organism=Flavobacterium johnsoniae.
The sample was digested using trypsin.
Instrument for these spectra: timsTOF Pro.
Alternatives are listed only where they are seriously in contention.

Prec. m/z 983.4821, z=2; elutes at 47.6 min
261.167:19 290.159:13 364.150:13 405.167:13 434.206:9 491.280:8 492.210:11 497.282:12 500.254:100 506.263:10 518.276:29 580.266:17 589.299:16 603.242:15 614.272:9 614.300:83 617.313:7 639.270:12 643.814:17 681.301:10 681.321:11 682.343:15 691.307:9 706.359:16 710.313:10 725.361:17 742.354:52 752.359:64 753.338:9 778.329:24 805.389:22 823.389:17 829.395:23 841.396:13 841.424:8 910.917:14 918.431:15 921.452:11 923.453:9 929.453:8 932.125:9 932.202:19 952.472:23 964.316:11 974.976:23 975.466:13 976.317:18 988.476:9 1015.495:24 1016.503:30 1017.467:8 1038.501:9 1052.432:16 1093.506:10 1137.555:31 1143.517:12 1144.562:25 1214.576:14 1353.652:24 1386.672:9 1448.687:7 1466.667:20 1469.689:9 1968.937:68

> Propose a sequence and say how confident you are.
IFAGEYAAQSVSGANPNNR [90%]

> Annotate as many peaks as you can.
364.15	int EYA
500.25	y4+
614.30	y5+
681.32	b6+
742.35	y7+
752.36	b7+
805.39	b8-H2O+
823.39	b8+
829.40	y8+
918.43	y18-NH3++
974.98	precursor-NH3++
1015.50	y10+
1016.50	y10+ iso1
1038.50	b10+
1137.56	b11+
1214.58	y12+
1448.69	y14+
1466.67	b15+